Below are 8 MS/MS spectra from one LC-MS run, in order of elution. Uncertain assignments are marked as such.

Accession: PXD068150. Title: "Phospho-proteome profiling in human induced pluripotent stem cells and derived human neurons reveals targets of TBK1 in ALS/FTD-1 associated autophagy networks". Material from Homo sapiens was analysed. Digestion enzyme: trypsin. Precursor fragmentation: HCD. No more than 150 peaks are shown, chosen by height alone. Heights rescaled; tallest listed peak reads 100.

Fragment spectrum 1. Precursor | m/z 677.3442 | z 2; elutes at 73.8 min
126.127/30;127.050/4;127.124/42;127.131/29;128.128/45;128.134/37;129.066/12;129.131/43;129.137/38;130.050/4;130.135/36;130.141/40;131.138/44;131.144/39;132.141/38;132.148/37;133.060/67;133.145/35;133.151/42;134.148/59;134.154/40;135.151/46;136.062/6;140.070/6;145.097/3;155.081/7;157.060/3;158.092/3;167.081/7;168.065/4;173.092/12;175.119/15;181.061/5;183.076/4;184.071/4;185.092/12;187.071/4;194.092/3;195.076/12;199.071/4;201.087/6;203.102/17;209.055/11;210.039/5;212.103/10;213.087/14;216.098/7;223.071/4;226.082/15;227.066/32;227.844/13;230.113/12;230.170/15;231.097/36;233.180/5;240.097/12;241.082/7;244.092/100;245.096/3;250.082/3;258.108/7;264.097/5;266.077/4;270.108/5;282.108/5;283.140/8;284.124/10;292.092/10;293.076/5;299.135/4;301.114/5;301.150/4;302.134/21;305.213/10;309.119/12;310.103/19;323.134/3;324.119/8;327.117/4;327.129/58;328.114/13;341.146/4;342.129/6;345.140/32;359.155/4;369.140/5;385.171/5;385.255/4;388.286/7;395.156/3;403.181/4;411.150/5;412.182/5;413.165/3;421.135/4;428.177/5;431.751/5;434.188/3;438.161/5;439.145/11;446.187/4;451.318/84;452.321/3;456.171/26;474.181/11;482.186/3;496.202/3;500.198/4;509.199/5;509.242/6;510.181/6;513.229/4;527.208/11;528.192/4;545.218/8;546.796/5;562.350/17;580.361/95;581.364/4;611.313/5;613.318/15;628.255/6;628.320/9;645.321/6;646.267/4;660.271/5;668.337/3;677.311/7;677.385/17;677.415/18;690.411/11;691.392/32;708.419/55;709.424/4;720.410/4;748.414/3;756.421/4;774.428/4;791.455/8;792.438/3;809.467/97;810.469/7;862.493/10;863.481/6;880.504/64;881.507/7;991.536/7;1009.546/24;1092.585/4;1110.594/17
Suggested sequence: DQTEATQEK[TMTpro], 99%
Modifications: a TMTpro tag on K9
Error: -0.4 ppm
Bond coverage: 7 of 8
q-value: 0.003
From protein: Oxysterol-binding protein-related protein 8 (OSBPL8, Q9BZF1)
What each peak is: 126.127: reporter; 127.124: reporter; 127.131: reporter; 128.128: reporter; 128.134: reporter; 129.131: reporter; 129.137: reporter; 130.135: reporter; 130.141: reporter; 131.138: reporter; 131.144: reporter; 132.141: reporter; 132.148: reporter; 133.145: reporter; 133.151: reporter; 134.148: reporter; 134.154: reporter; 135.151: reporter; 145.097: internal-AT-CO; 155.081: internal-AT-H2O; 173.092: internal-AT; 183.076: internal-EA-H2O; 201.087: internal-EA; 203.102: internal-TE-CO; 212.103: internal-QT-H2O; 213.087: internal-TE-H2O; 216.098: a2; 226.082: b2-H2O; 227.066: b2-NH3; 230.113: internal-QT; 231.097: internal-TE; 240.097: internal-QE-H2O; 244.092: b2; 245.096: b2 iso1; 258.108: internal-QE; 283.140: internal-ATQ-H2O; 284.124: internal-TEA-H2O; 301.150: internal-ATQ; 302.134: internal-TEA; 305.213: whole tag; 327.129: b3-H2O; 328.114: b3-NH3; 341.146: internal-QTE-H2O; 345.140: b3; 359.155: internal-QTE; 403.181: internal-TEAT; 431.751: y5-H2O^2+; 446.187: a4; 451.318: y1; 452.321: y1 iso1; 456.171: b4-H2O; 474.181: b4; 527.208: b5-H2O; 528.192: b5-NH3; 545.218: b5; 546.796: y7-H2O^2+; 562.350: y2-H2O; 580.361: y2; 581.364: y2 iso1; 611.313: y8-NH3^2+; 628.255: b6-H2O; 646.267: b6; 668.337: precursor-H2O^2+; 690.411: y3-H2O; 691.392: y3-NH3; 708.419: y3; 709.424: y3 iso1; 791.455: y4-H2O; 792.438: y4-NH3; 809.467: y4; 810.469: y4 iso1; 862.493: y5-H2O; 863.481: y5-NH3; 880.504: y5; 881.507: y5 iso1; 991.536: y6-H2O; 1009.546: y6; 1092.585: y7-H2O; 1110.594: y7

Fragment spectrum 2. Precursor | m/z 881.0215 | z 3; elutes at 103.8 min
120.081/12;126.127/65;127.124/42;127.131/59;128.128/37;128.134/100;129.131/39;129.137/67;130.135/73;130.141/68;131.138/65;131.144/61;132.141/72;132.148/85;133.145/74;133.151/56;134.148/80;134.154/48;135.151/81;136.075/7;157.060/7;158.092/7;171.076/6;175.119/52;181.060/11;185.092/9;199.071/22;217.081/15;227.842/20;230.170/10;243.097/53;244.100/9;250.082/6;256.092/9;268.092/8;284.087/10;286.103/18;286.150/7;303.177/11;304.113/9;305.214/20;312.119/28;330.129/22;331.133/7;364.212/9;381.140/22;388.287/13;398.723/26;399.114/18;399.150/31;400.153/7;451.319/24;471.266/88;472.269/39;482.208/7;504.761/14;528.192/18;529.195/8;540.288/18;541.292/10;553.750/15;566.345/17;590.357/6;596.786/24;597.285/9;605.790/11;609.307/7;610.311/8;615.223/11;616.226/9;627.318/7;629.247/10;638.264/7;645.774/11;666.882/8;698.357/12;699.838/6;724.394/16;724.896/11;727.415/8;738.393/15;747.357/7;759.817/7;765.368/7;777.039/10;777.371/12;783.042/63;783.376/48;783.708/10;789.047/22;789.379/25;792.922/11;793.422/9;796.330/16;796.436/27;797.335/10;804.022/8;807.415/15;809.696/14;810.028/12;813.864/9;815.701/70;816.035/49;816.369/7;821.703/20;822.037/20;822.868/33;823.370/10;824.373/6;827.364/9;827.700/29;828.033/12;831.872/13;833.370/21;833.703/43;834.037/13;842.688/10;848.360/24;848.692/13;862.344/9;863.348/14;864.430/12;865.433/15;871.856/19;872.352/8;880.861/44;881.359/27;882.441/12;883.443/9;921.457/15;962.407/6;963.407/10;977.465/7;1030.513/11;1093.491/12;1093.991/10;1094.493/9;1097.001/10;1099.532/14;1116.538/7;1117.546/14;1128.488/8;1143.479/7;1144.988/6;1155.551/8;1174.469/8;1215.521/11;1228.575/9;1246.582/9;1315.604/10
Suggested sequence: [TMTpro]-REHS[Phospho]PDS[Phospho]DAYNS[Phospho]GDDK[TMTpro], 80%; [TMTpro]-REHS[Phospho]PDSDAY[Phospho]NS[Phospho]GDDK[TMTpro], 10%
From protein: Zinc finger CCCH domain-containing protein 13 (ZC3H13, Q5T200)
What each peak is (top candidate): 126.127: reporter; 127.124: reporter; 127.131: reporter; 128.128: reporter; 128.134: reporter; 129.131: reporter; 129.137: reporter; 130.135: reporter; 130.141: reporter; 131.138: reporter; 131.144: reporter; 132.141: reporter; 132.148: reporter; 133.145: reporter; 133.151: reporter; 134.148: reporter; 134.154: reporter; 135.151: reporter; 136.075: immonium Y; 305.214: whole tag; 364.212: b3^2+; 398.723: b4-H3PO4^2+; 451.319: y1; 504.761: b6-H3PO4^2+; 553.750: b6^2+; 566.345: y2; 590.357: b2; 645.774: b8-H3PO4^2+; 727.415: b3; 738.393: y4; 796.436: b4-H3PO4; 807.415: y5-H3PO4; 848.360: precursor-H3PO4^3+; 848.692: precursor-H3PO4^3+ iso1; 921.457: y6-H3PO4; 1155.551: y8-H3PO4

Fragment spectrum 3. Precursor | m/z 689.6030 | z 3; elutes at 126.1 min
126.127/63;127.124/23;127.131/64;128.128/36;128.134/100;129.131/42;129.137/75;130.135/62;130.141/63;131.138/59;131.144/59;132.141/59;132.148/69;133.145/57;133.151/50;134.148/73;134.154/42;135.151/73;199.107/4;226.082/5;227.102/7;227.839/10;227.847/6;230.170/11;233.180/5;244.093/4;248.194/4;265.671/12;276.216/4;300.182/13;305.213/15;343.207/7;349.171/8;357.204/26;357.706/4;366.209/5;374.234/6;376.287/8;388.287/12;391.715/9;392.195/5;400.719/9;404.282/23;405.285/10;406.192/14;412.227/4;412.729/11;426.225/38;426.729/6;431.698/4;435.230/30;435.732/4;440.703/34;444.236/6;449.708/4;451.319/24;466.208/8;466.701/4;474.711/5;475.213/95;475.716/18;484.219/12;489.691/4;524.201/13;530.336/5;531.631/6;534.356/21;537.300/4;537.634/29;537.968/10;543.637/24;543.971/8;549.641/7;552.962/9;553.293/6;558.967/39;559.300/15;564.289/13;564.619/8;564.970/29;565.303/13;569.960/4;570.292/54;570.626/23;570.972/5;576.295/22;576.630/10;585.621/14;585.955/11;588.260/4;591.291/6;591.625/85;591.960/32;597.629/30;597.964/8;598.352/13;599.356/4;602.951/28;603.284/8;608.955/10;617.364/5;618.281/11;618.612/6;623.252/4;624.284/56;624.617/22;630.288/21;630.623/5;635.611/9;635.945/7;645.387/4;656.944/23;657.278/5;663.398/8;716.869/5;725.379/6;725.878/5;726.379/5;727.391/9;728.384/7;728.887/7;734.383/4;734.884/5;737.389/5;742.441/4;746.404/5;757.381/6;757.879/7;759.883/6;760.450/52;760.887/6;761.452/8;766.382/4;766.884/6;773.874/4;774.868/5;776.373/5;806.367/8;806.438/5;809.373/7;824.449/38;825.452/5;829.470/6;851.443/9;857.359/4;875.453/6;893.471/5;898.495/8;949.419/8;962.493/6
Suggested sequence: [TMTpro]-S[Phospho]RS[Phospho]NS[Phospho]S[Phospho]PEM[Oxidation]K[TMTpro], 90%
Modifications: a TMTpro tag on the N-terminus, phosphorylation on S1, phosphorylation on S3, phosphorylation on S5, phosphorylation on S6, oxidation on M9 and a TMTpro tag on K10
Error: -0.4 ppm
Bond coverage: 4 of 9
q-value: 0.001
From protein: Serine/arginine repetitive matrix protein 2 (SRRM2, Q9UQ35)
What each peak is: 126.127: reporter; 127.124: reporter; 127.131: reporter; 128.128: reporter; 128.134: reporter; 129.131: reporter; 129.137: reporter; 130.135: reporter; 130.141: reporter; 131.138: reporter; 131.144: reporter; 132.141: reporter; 132.148: reporter; 133.145: reporter; 133.151: reporter; 134.148: reporter; 134.154: reporter; 135.151: reporter; 265.671: b2-H3PO4^2+; 305.213: whole tag; 349.171: b3-H3PO4^2+; 406.192: b4-H3PO4^2+; 412.729: y4^2+; 451.319: y1; 489.691: b5-H3PO4^2+; 530.336: b2-H3PO4; 534.356: y2-CH4SO; 598.352: y2; 599.356: y2 iso1; 656.944: precursor-H3PO4^3+; 657.278: precursor-H3PO4^3+ iso1; 663.398: y3-CH4SO; 727.391: y3; 760.450: y4-CH4SO; 761.452: y4-CH4SO iso1; 806.438: y4-H2O; 824.449: y4; 825.452: y4 iso1; 893.471: y5-H3PO4

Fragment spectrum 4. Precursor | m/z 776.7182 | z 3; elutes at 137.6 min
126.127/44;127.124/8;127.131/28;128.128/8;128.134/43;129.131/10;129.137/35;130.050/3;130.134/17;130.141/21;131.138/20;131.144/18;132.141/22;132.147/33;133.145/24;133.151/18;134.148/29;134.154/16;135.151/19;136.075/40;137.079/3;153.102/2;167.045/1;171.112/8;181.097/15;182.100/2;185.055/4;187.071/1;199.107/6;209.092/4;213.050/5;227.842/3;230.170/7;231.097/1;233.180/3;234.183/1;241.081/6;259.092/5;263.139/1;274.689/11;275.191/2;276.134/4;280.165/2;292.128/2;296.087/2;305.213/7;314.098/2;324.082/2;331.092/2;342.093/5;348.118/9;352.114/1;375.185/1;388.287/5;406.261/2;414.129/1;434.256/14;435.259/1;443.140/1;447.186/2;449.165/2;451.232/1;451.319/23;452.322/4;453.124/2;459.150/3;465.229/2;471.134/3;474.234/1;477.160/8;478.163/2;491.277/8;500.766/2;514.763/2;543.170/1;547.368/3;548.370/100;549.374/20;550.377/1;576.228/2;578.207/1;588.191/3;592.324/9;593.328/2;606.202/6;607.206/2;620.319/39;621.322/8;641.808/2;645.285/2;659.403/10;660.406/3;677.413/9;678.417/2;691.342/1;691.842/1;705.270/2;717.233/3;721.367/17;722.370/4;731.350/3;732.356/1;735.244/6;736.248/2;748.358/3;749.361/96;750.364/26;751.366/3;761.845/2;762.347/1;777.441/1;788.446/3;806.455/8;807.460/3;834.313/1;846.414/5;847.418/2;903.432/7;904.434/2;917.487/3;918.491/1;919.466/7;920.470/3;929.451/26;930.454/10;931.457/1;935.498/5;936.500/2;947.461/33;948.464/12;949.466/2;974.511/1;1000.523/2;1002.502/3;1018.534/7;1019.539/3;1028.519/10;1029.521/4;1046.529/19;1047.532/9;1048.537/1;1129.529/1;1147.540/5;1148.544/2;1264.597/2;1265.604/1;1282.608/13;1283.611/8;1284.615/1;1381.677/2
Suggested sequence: [TMTpro]-EGEEPTVYS[Dehydrated]DEEEPK[TMTpro], 80%; [TMTpro]-EGEEPTVYSD[Dehydrated]EEEPK[TMTpro], 5%; anything else, 15%
From protein: Membrane-associated progesterone receptor component 1 (PGRMC1, O00264)
What each peak is (top candidate): 126.127: reporter; 127.124: reporter; 127.131: reporter; 128.128: reporter; 128.134: reporter; 129.131: reporter; 129.137: reporter; 130.134: reporter; 130.141: reporter; 131.138: reporter; 131.144: reporter; 132.141: reporter; 132.147: reporter; 133.145: reporter; 133.151: reporter; 134.148: reporter; 134.154: reporter; 135.151: reporter; 136.075: immonium Y; 137.079: immonium Y iso1; 167.045: internal-S[Dehydrated]D-H2O; 171.112: internal-PT-CO; 181.097: internal-PT-H2O; 182.100: internal-PT-H2O iso1; 185.055: internal-S[Dehydrated]D; 187.071: internal-GE; 199.107: internal-PT; 231.097: internal-EE-CO; 241.081: internal-EE-H2O; 259.092: internal-EE; 263.139: internal-VY; 274.689: y2^2+; 275.191: y2^2+ iso1; 296.087: internal-S[Dehydrated]DE-H2O; 305.213: whole tag; 314.098: internal-S[Dehydrated]DE; 348.118: internal-YS[Dehydrated]D; 406.261: a1; 434.256: b1; 435.259: b1 iso1; 443.140: internal-S[Dehydrated]DEE; 447.186: internal-VYS[Dehydrated]D; 451.319: y1; 452.322: y1 iso1; 477.160: internal-YS[Dehydrated]DE; 478.163: internal-YS[Dehydrated]DE iso1; 491.277: b2; 548.370: y2; 549.374: y2 iso1; 550.377: y2 iso2; 592.324: a3; 593.328: a3 iso1; 620.319: b3; 621.322: b3 iso1; 641.808: y8^2+; 645.285: internal-PTVYS[Dehydrated]D; 659.403: y3-H2O; 660.406: y3-H2O iso1; 677.413: y3; 678.417: y3 iso1; 691.342: y9^2+; 691.842: y9^2+ iso1; 721.367: a4; 722.370: a4 iso1; 731.350: b4-H2O; 732.356: b4-H2O iso1; 749.361: b4; 750.364: b4 iso1; 751.366: b4 iso2; 788.446: y4-H2O; 806.455: y4; 807.460: y4 iso1; 846.414: b5; 847.418: b5 iso1; 917.487: y5-H2O; 918.491: y5-H2O iso1; 919.466: a6; 920.470: a6 iso1; 929.451: b6-H2O; 930.454: b6-H2O iso1; 931.457: b6-H2O iso2; 935.498: y5; 936.500: y5 iso1; 947.461: b6; 948.464: b6 iso1; 949.466: b6 iso2; 1018.534: a7; 1019.539: a7 iso1; 1028.519: b7-H2O; 1029.521: b7-H2O iso1; 1046.529: b7; 1047.532: b7 iso1; 1048.537: b7 iso2; 1264.597: y8-H2O; 1265.604: y8-H2O iso1; 1282.608: y8; 1283.611: y8 iso1; 1284.615: y8 iso2; 1381.677: y9

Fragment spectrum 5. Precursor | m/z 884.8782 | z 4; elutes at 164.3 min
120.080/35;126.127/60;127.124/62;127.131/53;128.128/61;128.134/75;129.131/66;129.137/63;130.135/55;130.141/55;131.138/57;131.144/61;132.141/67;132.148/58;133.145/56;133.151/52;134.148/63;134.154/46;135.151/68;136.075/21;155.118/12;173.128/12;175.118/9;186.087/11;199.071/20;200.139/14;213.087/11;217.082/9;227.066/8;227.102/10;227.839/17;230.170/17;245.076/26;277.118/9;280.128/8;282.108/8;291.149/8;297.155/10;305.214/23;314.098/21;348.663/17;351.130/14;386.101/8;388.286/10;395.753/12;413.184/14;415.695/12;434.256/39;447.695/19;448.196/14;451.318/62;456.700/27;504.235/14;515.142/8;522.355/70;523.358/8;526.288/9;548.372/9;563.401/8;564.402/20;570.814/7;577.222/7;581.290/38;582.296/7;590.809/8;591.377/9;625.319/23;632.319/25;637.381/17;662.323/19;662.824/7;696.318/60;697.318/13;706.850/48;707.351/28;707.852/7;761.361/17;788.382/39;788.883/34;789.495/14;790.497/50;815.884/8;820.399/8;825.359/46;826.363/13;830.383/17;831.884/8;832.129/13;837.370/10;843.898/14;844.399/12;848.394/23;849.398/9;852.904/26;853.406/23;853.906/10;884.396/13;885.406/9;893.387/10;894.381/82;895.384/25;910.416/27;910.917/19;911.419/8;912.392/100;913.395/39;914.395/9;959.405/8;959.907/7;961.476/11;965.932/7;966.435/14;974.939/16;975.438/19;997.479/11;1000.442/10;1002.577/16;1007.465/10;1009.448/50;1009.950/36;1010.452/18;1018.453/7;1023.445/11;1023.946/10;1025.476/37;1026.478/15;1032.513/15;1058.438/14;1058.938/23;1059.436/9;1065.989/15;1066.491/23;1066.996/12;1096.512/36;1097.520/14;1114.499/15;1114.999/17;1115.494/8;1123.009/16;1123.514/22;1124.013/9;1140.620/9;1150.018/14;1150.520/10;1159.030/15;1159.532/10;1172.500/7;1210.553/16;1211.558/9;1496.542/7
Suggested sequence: [TMTpro]-EM[Oxidation]DESLANLS[Phospho]EDEY[Phospho]YSEEERN[Deamidated]AK[TMTpro], 90%
Modifications: a TMTpro tag on the N-terminus, oxidation on M2, phosphorylation on S10, phosphorylation on Y14, deamidation on N21 and a TMTpro tag on K23
Error: +2.2 ppm
Bond coverage: 15 of 22
From protein: Lysine-specific histone demethylase 1A (KDM1A, O60341)
What each peak is: 126.127: reporter; 127.124: reporter; 127.131: reporter; 128.128: reporter; 128.134: reporter; 129.131: reporter; 129.137: reporter; 130.135: reporter; 130.141: reporter; 131.138: reporter; 131.144: reporter; 132.141: reporter; 132.148: reporter; 133.145: reporter; 133.151: reporter; 134.148: reporter; 134.154: reporter; 135.151: reporter; 136.075: immonium Y; 305.214: whole tag; 434.256: b1; 451.318: y1; 522.355: y2; 523.358: y2 iso1; 526.288: y6^2+; 581.290: b2; 582.296: b2 iso1; 590.809: y7^2+; 625.319: y8-H2O^2+; 632.319: b3-CH4SO; 637.381: y3; 696.318: b3; 697.318: b3 iso1; 706.850: y9-H2O^2+; 707.351: y9-H2O^2+ iso1; 707.852: y9-H2O^2+ iso2; 761.361: b4-CH4SO; 825.359: b4; 826.363: b4 iso1; 837.370: y10^2+; 848.394: b5-CH4SO; 849.398: b5-CH4SO iso1; 884.396: a5; 885.406: a5 iso1; 894.381: b5-H2O; 895.384: b5-H2O iso1; 912.392: b5; 913.395: b5 iso1; 914.395: b5 iso2; 959.405: y12^2+; 959.907: y12^2+ iso1; 961.476: b6-CH4SO; 997.479: a6; 1007.465: b6-H2O; 1025.476: b6; 1026.478: b6 iso1; 1032.513: b7-CH4SO; 1058.438: y14-H3PO4^2+; 1058.938: y14-H3PO4^2+ iso1; 1059.436: y14-H3PO4^2+ iso2; 1096.512: b7; 1097.520: b7 iso1; 1210.553: b8; 1211.558: b8 iso1

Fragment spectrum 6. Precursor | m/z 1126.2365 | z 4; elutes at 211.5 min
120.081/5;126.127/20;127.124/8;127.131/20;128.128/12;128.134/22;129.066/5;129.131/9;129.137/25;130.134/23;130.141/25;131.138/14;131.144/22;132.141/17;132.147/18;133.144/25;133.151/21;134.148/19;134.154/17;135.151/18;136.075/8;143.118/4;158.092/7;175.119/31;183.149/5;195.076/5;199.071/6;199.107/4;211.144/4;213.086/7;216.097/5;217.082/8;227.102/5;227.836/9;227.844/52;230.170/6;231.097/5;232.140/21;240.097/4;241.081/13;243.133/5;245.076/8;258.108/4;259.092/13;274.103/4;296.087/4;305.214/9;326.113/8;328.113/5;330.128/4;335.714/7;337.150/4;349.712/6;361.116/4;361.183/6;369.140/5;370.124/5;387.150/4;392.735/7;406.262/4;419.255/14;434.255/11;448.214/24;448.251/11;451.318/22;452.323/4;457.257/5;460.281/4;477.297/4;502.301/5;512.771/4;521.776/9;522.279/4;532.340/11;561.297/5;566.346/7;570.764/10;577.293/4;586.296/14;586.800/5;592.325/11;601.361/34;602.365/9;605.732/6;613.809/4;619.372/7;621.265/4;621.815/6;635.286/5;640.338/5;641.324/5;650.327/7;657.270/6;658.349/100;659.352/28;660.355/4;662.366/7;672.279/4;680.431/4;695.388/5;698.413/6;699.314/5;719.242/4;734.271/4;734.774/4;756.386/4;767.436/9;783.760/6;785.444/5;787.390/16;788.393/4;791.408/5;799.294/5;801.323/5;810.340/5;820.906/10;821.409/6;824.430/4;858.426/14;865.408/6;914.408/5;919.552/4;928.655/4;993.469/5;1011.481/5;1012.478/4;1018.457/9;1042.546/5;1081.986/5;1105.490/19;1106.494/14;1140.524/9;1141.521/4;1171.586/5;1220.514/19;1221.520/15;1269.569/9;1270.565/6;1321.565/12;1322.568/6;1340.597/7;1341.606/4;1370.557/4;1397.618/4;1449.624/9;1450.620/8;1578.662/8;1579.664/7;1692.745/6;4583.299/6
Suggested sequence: [TMTpro]-NLS[Phospho]PSQEEAGLEDGVS[Phospho]GEISDTELEQTDSC[Carbamidomethyl]AEPLSEGR with an M+2 precursor, 40%; [TMTpro]-NLS[Phospho]PSQEEAGLEDGVSGEIS[Phospho]DTELEQTDSC[Carbamidomethyl]AEPLSEGR with an M+2 precursor, 35%; [TMTpro]-NLS[Phospho]PSQEEAGLEDGVSGEISDT[Phospho]ELEQTDSC[Carbamidomethyl]AEPLSEGR with an M+2 precursor, 20%
From protein: Poly(A)-specific ribonuclease PARN (PARN, O95453)
What each peak is (top candidate): 126.127: reporter; 127.124: reporter; 127.131: reporter; 128.128: reporter; 128.134: reporter; 129.066: internal-AG; 129.131: reporter; 129.137: reporter; 130.134: reporter; 130.141: reporter; 131.138: reporter; 131.144: reporter; 132.141: reporter; 132.147: reporter; 133.144: reporter; 133.151: reporter; 134.148: reporter; 134.154: reporter; 135.151: reporter; 158.092: y1-NH3; 175.119: y1; 183.149: internal-PL-CO; 199.071: internal-DT-H2O; 199.107: internal-EP-CO; 211.144: internal-PL; 213.086: internal-TE-H2O; 216.097: y4-NH3^2+; 217.082: internal-DT; 227.102: internal-EP; 231.097: internal-TE; 232.140: y2; 240.097: internal-QE-H2O; 241.081: internal-EE-H2O; 243.133: internal-LE; 245.076: internal-ED; 258.108: internal-QE; 259.092: internal-EE; 274.103: internal-SEG; 305.214: whole tag; 330.128: internal-EEA; 361.116: internal-C[Carbamidomethyl]AE; 361.183: y3; 369.140: internal-QEE-H2O; 387.150: internal-QEE; 419.255: b1; 448.214: y4; 532.340: b2; 561.297: y5; 601.361: b3-H3PO4; 602.365: b3-H3PO4 iso1; 640.338: y6-H2O; 641.324: y6-NH3; 658.349: y6; 659.352: y6 iso1; 660.355: y6 iso2; 698.413: b4-H3PO4; 785.444: b5-H3PO4; 787.390: y7; 788.393: y7 iso1; 858.426: y8; 865.408: b5-H2O; 993.469: b6-H2O; 1011.481: b6; 1012.478: b6 iso1; 1018.457: y9; 1042.546: b7-H3PO4; 1105.490: y10; 1106.494: y10 iso1; 1140.524: b7; 1141.521: b7 iso1; 1171.586: b8-H3PO4; 1220.514: y11; 1221.520: y11 iso1; 1269.569: b8; 1270.565: b8 iso1; 1321.565: y12; 1322.568: y12 iso1; 1340.597: b9; 1341.606: b9 iso1; 1397.618: b10; 1449.624: y13; 1450.620: y13 iso1; 1578.662: y14; 1579.664: y14 iso1

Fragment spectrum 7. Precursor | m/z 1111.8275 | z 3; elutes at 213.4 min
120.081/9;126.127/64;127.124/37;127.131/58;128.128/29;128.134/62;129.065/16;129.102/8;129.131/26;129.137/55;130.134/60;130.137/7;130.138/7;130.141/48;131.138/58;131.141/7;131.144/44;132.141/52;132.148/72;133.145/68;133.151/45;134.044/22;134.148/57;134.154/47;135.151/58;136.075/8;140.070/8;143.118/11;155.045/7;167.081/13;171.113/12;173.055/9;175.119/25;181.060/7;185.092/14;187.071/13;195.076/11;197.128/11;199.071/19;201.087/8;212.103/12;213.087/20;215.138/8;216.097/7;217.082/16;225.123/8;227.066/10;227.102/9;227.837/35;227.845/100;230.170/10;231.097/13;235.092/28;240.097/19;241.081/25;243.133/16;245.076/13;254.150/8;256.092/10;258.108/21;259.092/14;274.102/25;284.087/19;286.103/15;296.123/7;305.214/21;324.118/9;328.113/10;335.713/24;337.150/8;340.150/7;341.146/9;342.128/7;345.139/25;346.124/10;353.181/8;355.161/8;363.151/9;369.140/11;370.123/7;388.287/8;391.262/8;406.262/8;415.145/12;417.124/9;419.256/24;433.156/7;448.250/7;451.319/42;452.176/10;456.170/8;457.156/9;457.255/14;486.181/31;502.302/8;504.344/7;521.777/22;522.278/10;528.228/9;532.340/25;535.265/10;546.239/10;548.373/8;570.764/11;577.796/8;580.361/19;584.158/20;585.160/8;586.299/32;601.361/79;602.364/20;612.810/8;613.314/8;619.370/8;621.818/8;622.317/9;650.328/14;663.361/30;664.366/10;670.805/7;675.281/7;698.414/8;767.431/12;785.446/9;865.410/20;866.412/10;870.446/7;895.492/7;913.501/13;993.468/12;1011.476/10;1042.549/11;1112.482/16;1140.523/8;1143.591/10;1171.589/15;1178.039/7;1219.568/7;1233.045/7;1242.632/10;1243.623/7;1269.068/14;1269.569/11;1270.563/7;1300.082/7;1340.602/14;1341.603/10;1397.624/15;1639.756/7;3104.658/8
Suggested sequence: [TMTpro]-NLS[Phospho]PSQEEAGLEDGVSGEISDTELEQTD, 85%; [TMTpro]-NLSPS[Phospho]QEEAGLEDGVSGEISDTELEQTD, 5%
Modifications: a TMTpro tag on the N-terminus and phosphorylation on S3
Error: -0.7 ppm
Bond coverage: 9 of 27
From protein: Poly(A)-specific ribonuclease PARN (PARN, O95453)
What each peak is (top candidate): 126.127: reporter; 127.124: reporter; 127.131: reporter; 128.128: reporter; 128.134: reporter; 129.131: reporter; 129.137: reporter; 130.134: reporter; 130.137: reporter; 130.138: reporter; 130.141: reporter; 131.138: reporter; 131.141: reporter; 131.144: reporter; 132.141: reporter; 132.148: reporter; 133.145: reporter; 133.151: reporter; 134.148: reporter; 134.154: reporter; 135.151: reporter; 217.082: y2-H2O; 235.092: y2; 240.097: internal-EAG-H2O; 256.092: internal-SGE-H2O; 258.108: internal-EAG; 274.102: internal-SGE; 305.214: whole tag; 345.139: y3-H2O; 346.124: y3-NH3; 363.151: y3; 391.262: a1; 419.256: b1; 433.156: internal-SDTE; 504.344: a2; 532.340: b2; 601.361: b3-H3PO4; 602.364: b3-H3PO4 iso1; 698.414: b4-H3PO4; 785.446: b5-H3PO4; 865.410: b5-H2O; 866.412: b5-H2O iso1; 913.501: b6-H3PO4; 993.468: b6-H2O; 1011.476: b6; 1042.549: b7-H3PO4; 1140.523: b7; 1171.589: b8-H3PO4; 1242.632: b9-H3PO4; 1340.602: b9; 1341.603: b9 iso1; 1397.624: b10; 1639.756: b12

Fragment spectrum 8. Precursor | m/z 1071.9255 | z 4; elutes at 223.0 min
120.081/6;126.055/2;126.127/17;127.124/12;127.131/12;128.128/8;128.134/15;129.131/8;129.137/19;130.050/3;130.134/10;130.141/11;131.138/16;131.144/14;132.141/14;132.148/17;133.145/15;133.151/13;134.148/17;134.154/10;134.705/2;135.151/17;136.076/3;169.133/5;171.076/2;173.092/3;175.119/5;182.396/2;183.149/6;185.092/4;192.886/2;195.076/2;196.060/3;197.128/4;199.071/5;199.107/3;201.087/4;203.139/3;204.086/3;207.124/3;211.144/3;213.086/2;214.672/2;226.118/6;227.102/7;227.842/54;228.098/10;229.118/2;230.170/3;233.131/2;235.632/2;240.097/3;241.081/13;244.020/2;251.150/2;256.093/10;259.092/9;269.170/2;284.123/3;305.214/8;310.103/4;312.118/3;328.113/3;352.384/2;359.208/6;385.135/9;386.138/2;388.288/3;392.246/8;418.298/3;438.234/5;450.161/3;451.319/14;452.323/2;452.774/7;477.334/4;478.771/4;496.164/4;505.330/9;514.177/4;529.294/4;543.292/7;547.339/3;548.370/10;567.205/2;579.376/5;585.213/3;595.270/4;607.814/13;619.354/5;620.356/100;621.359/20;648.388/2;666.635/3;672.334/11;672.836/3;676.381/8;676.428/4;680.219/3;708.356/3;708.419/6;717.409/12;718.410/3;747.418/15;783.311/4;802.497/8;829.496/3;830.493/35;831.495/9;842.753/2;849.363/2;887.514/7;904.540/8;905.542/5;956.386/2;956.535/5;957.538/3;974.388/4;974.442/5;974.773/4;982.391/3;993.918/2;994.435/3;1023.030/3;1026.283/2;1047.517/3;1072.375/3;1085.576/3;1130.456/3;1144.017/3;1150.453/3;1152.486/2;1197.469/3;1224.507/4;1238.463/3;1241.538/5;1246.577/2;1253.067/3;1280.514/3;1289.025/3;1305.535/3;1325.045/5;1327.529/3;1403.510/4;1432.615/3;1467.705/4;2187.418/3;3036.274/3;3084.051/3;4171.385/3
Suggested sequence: [TMTpro]-SLDPLGS[Phospho]EEEAEAS[Phospho]EDDS[Phospho]LHLLGGGGRDS[Phospho]EEEM[Oxidation]LA, 90%
Modifications: a TMTpro tag on the N-terminus, phosphorylation on S7, phosphorylation on S14, phosphorylation on S18, phosphorylation on S29 and oxidation on M33
Error: +2.3 ppm
Bond coverage: 8 of 34
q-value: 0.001
From protein: Periodic tryptophan protein 2 homolog (PWP2, Q15269)
What each peak is: 126.127: reporter; 127.124: reporter; 127.131: reporter; 128.128: reporter; 128.134: reporter; 129.131: reporter; 129.137: reporter; 130.134: reporter; 130.141: reporter; 131.138: reporter; 131.144: reporter; 132.141: reporter; 132.148: reporter; 133.145: reporter; 133.151: reporter; 134.148: reporter; 134.154: reporter; 135.151: reporter; 203.139: y2; 305.214: whole tag; 392.246: b1; 477.334: a2; 505.330: b2; 620.356: b3; 621.359: b3 iso1; 717.409: b4; 718.410: b4 iso1; 802.497: a5; 830.493: b5; 831.495: b5 iso1; 887.514: b6; 956.535: b7-H3PO4; 957.538: b7-H3PO4 iso1; 1085.576: b8-H3PO4; 1305.535: y13-H3PO4; 1403.510: y13